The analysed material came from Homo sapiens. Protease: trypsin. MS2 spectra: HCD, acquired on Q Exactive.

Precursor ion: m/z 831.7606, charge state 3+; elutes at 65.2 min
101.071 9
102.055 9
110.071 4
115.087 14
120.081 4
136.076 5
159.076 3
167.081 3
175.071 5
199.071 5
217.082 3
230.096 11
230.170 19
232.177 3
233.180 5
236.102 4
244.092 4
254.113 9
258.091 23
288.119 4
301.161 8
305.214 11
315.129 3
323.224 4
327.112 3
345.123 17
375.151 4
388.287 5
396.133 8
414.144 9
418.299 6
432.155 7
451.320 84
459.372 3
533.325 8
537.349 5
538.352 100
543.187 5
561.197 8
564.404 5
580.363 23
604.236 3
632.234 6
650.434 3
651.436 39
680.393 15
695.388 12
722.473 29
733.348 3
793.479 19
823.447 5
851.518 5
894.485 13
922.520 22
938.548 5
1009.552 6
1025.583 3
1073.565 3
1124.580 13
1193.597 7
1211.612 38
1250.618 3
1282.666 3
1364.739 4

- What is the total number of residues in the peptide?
  17 residues in total.

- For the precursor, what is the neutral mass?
  Neutral mass = 3 × (m/z − 1.00728) = 2492.260 Da.

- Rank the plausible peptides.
  (tmtpro)-LDFIESDSPC(cam)SSEALSK(tmtpro) (prob. 0.99)

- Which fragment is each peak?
  102.06 is imm. E | 120.08 is imm. F | 175.07 is internal SS | 199.07 is internal ES-H2O | 217.08 is internal ES | 230.10 is internal PC(cam)-CO | 258.09 is internal PC(cam) | 288.12 is internal SEA | 305.21 is intact tag | 327.11 is internal SPC(cam)-H2O | 345.12 is internal SPC(cam) | 375.15 is internal SSEA | 418.30 is b1 | 432.16 is internal SPC(cam)S | 451.32 is y1 | 533.33 is b2 | 538.35 is y2 | 561.20 is internal PC(cam)SSE | 632.23 is internal PC(cam)SSEA | 651.44 is y3 | 680.39 is b3 | 722.47 is y4 | 793.48 is b4 | 851.52 is y5 | 922.52 is b5 | 938.55 is y6 | 1009.55 is b6 | 1025.58 is y7 | 1124.58 is b7 | 1193.60 is b8-H2O | 1211.61 is b8 | 1282.67 is y9

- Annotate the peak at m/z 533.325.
  What appears at m/z 533.325 is b2, namely the first 2 residues (LD), charge 1+.

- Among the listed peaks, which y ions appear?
  y1, y2, y3, y4, y5, y6, y7 and y9.

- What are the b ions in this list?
  b1, b2, b3, b4, b5, b6, b7 and b8.